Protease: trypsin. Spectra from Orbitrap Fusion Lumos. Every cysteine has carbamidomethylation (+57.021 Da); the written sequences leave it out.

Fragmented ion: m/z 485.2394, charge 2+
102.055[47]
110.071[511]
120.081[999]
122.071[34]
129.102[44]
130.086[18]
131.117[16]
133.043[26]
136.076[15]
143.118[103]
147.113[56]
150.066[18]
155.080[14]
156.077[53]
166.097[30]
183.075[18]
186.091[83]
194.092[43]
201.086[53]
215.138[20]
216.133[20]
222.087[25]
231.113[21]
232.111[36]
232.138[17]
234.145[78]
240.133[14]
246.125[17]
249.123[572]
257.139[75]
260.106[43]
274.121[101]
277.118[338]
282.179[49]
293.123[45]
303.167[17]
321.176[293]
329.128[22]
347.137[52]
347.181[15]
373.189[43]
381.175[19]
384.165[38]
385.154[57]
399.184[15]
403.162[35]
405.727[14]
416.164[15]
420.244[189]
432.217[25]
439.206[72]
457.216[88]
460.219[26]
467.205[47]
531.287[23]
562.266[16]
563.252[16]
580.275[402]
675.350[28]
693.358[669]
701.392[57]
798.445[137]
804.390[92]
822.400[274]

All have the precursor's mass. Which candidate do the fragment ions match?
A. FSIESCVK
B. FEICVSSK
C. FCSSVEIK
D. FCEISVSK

Answer: B
Count the b and y ions that match: 2 for A, 9 for B, 2 for C and 4 for D.

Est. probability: 0.99
Ions assigned: 147.113 (y(1)), 234.145 (y(2)), 321.176 (y(3)), 420.244 (y(4)), 580.275 (y(5)), 693.358 (y(6)), 347.181 (y(6)++), 822.400 (y(7)), 277.118 (b(2)), 129.102 (y(1)-H2O), 130.086 (y(1)-NH3), 216.133 (y(2)-H2O), 303.167 (y(3)-H2O), 562.266 (y(5)-H2O), 563.252 (y(5)-NH3), 675.350 (y(6)-H2O), 804.390 (y(7)-H2O), 249.123 (a(2)), 232.111 (CV-CO internal), 246.125 (IC-CO internal), 260.106 (CV internal), 274.121 (IC internal), 329.128 (CVS-H2O internal), 347.137 (CVS internal), 373.189 (ICV internal), 385.154 (EIC-H2O internal), 403.162 (EIC internal), 460.219 (ICVS internal), 102.055 (E immonium), 120.081 (F immonium), 133.043 (C(cam) immonium)